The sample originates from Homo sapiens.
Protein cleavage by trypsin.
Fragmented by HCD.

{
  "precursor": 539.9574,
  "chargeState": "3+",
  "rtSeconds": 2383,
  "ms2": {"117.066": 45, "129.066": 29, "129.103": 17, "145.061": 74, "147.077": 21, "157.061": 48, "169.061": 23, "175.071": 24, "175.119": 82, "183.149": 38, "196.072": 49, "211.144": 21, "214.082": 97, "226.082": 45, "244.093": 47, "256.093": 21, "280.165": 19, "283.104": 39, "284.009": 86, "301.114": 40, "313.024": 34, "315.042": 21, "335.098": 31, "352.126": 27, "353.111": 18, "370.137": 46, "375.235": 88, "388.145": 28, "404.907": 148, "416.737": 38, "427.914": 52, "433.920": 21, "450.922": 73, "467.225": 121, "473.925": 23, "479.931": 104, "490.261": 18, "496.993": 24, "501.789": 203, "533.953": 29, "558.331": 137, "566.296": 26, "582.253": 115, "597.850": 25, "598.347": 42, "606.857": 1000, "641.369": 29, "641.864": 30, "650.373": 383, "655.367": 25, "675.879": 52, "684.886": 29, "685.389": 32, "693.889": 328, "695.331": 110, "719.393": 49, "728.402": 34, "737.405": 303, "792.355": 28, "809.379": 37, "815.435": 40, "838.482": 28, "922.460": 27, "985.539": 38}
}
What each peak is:
- y5, 490.261
- y8++, 416.737
- y10++, 501.789
- y11++, 558.331
- y12++, 606.857
- y13++, 650.373
- y14++, 693.889
- y15++, 737.405
- b2, 145.061
- y1-H2O, 129.103
- y7-NH3, 728.402
- y8-NH3, 815.435
- y10-NH3, 985.539
- y12-H2O++, 597.850
- y12-NH3++, 598.347
- y13-H2O++, 641.369
- y13-NH3++, 641.864
- y14-H2O++, 684.886
- b3-H2O, 214.082
- b4-H2O, 301.114
- b5-H2O, 388.145
- a2, 117.066
- p-H2O+++, 533.953
- int. SS-CO, 147.077
- int. SS-H2O, 157.061
- int. SS, 175.071
- int. PL-CO, 183.149
- int. PL, 211.144
- y14-H2O++ isotope, 685.389
Candidate: GSSSSPLGISVRAANSK
Confidence in the match: 99%
Modifications: none; Mass error: +1.3 ppm; Explained intensity: 64%; Precursor neutral mass: 1616.850 Da